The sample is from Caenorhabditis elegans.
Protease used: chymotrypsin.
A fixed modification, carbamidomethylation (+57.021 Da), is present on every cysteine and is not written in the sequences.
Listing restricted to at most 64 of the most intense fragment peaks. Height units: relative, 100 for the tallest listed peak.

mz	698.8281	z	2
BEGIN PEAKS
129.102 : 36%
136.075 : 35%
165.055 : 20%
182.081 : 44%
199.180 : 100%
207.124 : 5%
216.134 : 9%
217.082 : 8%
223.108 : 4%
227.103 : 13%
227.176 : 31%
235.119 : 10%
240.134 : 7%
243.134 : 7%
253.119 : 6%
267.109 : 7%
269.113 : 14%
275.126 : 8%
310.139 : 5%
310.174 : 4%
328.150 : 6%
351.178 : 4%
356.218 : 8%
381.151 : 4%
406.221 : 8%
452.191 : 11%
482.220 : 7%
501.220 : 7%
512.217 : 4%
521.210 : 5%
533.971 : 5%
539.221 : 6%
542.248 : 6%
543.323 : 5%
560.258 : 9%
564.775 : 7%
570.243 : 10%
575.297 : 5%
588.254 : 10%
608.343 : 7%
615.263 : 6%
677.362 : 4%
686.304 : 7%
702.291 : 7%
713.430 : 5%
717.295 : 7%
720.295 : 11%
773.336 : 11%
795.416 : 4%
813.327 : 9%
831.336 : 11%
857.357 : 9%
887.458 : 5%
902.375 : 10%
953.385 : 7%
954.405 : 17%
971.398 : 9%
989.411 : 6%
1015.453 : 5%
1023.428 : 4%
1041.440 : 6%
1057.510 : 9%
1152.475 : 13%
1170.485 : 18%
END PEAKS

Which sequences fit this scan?
IIESPHHENASY
Certainty: almost certain
Runners-up: nothing close

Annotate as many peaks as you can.
182.081 [y1]; 269.113 [y2]; 720.295 [y6]; 857.357 [y7]; 954.405 [y8]; 1041.440 [y9]; 1170.485 [y10]; 227.176 [b2]; 356.218 [b3]; 677.362 [b6]; 1057.510 [b9]; 564.775 [b10(2+)]; 702.291 [y6-H2O]; 1023.428 [y9-H2O]; 512.217 [y9-H2O(2+)]; 1152.475 [y10-H2O]; 199.180 [a2]; 207.124 [internal-PH-CO]; 217.082 [internal-ES]; 235.119 [internal-PH]; 243.134 [internal-IE]; 267.109 [internal-HE]; 275.126 [internal-HH]; 381.151 [internal-HEN]; 452.191 [internal-HENA]; 501.220 [internal-PHHE]; 615.263 [internal-PHHEN]; 686.304 [internal-PHHENA]; 136.075 [Y immonium]

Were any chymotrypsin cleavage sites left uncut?
There are none.

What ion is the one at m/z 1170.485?
m/z 1170.485 = y10; the last 10 residues (ESPHHENASY), charge 1+.

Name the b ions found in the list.
b2, b3, b6, b9 and b10.